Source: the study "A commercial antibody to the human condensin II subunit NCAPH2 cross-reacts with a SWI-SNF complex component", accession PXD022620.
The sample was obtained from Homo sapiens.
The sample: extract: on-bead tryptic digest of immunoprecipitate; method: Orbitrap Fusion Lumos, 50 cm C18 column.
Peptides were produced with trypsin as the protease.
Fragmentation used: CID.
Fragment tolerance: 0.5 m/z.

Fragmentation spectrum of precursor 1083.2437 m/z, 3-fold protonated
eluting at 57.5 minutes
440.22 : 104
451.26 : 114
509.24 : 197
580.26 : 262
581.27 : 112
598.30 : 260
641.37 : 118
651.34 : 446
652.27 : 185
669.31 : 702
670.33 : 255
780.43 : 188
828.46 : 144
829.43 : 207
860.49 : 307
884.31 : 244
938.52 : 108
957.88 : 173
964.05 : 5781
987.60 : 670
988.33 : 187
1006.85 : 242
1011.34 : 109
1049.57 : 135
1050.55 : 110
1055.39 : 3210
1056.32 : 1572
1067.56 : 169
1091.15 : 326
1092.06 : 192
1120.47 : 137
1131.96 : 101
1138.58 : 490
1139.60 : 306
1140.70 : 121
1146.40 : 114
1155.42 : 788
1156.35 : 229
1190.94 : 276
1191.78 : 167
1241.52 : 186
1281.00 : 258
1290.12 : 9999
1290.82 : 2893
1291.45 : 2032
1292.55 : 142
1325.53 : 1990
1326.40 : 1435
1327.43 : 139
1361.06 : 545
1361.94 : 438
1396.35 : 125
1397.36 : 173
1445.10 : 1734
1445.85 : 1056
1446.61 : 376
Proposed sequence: ESAAPAAAPTAEAPPPSVVTRPEPQALPSPAIR[Deamidated] (15%); else ESAAPAAAPTAEAPPPSVVTRPEPQ[Deamidated]ALPSPAIR (10%); else ESAAPAAAPTAEAPPPSVVTRPEPQALPSPAIR with an M+1 precursor (5%); else something unlisted (70%)
Matched peaks under the best match: 580.26 b_7-H2O, 581.27 b_7-H2O 13C, 598.30 b_7, 651.34 b_8-H2O, 652.27 b_8-H2O 13C, 669.31 b_8, 670.33 b_8 13C, 860.49 y_25^3+, 884.31 y_26^3+, 964.05 y_29^3+, 987.60 y_30^3+, 1055.39 y_20^2+, 1138.58 b_13, 1139.60 b_13 13C, 1290.12 y_25^2+, 1325.53 y_26^2+, 1361.06 y_27^2+, 1445.10 b_30^2+ or y_29^2+